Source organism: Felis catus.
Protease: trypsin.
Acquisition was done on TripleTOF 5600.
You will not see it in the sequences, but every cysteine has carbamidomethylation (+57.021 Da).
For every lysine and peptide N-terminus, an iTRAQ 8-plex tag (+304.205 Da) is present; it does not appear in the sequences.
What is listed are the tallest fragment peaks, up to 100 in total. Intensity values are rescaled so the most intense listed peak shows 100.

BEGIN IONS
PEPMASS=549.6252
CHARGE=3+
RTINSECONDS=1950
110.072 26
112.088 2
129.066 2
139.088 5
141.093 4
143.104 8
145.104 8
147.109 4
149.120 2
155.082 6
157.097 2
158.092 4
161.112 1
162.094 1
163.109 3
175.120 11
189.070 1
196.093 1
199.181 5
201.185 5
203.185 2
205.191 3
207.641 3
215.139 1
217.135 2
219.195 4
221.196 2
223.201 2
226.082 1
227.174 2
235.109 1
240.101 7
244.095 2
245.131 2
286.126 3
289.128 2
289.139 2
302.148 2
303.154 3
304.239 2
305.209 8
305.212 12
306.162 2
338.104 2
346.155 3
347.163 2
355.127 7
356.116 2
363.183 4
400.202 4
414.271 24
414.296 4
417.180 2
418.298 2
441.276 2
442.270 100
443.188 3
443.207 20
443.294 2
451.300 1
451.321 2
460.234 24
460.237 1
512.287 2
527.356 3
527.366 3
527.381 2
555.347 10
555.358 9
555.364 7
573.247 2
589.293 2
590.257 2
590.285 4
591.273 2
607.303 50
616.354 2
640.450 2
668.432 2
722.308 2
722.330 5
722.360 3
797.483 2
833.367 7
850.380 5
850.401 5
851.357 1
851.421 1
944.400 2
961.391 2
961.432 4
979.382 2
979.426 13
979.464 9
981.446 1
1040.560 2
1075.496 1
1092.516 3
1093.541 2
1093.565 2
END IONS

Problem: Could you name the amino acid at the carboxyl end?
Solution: Arginine, i.e. R.

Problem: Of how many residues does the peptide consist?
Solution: Length: 11 residues.

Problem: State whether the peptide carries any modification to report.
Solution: Nope.

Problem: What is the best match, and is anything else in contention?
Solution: HLIEQDFPGMR (confident)

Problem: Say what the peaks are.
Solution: 110.072 (immonium H); 112.088 (immonium R-NH3); 155.082 (internal PG); 158.092 (y1-NH3); 175.120 (y1); 189.070 (internal GM); 199.181 (internal LI-CO); 217.135 (internal FP-CO); 227.174 (internal LI); 244.095 (internal QD); 245.131 (internal FP); 289.128 (y2-NH3); 302.148 (internal FPG); 305.212 (cleaved tag); 306.162 (y2); 346.155 (y3-NH3); 363.183 (y3); 414.271 (a1); 417.180 (y7-NH3^2+); 442.270 (b1); 443.207 (y4-NH3); 460.234 (y4); 527.356 (a2); 555.358 (b2); 590.285 (y5-NH3); 607.303 (y5); 640.450 (a3); 668.432 (b3); 722.330 (y6); 797.483 (b4); 833.367 (y7-NH3); 850.380 (y7); 961.432 (y8-H2O); 979.426 (y8); 1040.560 (b6); 1075.496 (y9-NH3); 1092.516 (y9)

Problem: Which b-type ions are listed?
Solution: b1, b2, b3, b4 and b6.

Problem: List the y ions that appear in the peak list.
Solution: y1, y2, y3, y4, y5, y6, y7, y8 and y9.

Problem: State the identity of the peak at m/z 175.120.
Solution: m/z: 175.120 | Ion: y1 | Description: the last residue (R), charge 1+

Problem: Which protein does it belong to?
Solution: EH domain-containing protein 1 (MAP4K2, A0ABI8AQW1), residues 91 to 101.